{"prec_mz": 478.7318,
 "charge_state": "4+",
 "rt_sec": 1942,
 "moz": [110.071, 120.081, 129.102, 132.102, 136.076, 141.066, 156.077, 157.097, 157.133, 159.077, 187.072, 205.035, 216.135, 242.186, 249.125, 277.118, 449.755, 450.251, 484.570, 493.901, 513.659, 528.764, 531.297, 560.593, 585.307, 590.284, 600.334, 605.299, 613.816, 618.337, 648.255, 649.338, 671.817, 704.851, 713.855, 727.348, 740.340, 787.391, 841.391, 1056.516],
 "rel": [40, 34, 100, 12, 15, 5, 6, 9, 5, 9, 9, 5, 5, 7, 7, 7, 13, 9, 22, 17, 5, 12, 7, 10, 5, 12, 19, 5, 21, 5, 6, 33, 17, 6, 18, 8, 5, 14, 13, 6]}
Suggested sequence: RLNFSHGTHEYHAETI - probable, 90%
PTMs: none | Formula: C84H122N26O26 | Calculated monoisotopic mass: 1910.9024 Da | Matched intensity: 34% | Cleavages seen: 7 of 15 | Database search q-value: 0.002 | Taxon: Homo sapiens | Measured neutral mass: 1910.898 Da
Ion assignments: immonium H = 110.071, immonium F = 120.081, y1 = 132.102, immonium Y = 136.076, b12+++ = 493.901, b4 = 531.297, b14+++ = 560.593, b10++ = 590.284, b5-H2O = 600.334, b5 = 618.337, b11++ = 671.817, b12++ = 740.340

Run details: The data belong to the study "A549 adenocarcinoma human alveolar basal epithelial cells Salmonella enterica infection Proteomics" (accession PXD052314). The study covers Escherichia coli and Homo sapiens. Sample conditions: strain: A549; material: cells. Digestion: none; peptides measured without protease treatment. Instrument: Orbitrap Exploris 480 (fragmentation by HCD).